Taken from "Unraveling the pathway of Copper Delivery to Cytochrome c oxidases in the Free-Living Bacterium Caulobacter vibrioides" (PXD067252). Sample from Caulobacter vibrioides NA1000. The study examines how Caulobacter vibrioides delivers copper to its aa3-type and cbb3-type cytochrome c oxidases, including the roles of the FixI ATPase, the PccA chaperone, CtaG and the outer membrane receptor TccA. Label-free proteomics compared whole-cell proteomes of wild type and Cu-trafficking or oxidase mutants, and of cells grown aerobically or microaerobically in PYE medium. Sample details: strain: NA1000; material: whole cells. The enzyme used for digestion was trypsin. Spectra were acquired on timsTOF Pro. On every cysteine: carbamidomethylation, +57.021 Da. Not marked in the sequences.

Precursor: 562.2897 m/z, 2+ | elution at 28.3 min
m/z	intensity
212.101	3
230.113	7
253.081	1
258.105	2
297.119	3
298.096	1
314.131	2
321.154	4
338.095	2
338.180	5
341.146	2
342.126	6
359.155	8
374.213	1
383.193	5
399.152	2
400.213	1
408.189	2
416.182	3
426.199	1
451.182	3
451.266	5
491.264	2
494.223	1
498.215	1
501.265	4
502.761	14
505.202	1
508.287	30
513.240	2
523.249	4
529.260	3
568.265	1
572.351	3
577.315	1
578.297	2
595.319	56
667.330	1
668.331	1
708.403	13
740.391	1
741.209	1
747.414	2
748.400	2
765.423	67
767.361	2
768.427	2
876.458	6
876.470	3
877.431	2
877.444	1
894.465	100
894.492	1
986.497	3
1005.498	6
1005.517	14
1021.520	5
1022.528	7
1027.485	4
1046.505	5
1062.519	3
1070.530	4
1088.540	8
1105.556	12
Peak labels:
212.101 → b2-H2O
230.113 → b2
321.154 → y2-NH3
338.180 → y2
341.146 → b3-H2O
342.126 → b3-NH3
359.155 → b3
374.213 → y7-H2O^2
399.152 → b4-NH3
451.266 → y3
491.264 → y4-NH3
501.265 → a5
502.761 → y9-H2O^2
508.287 → y4
529.260 → b5
578.297 → y5-NH3
595.319 → y5
708.403 → y6
747.414 → y7-H2O
748.400 → y7-NH3
765.423 → y7
876.458 → y8-H2O
877.444 → y8-NH3
894.465 → y8
1005.498 → y9-NH3
1022.528 → y9
Assignment: TQEGLSGLYR - 99%
Modifications: none; Chemical formula: C48H78N14O17; Monoisotopic mass: 1122.5669 Da; Error: -1.9 ppm; Bonds covered: 8 of 9; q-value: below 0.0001; Species: Caulobacter vibrioides; Measured neutral mass: 1122.565 Da; Stretches of unproven order: Y9-R10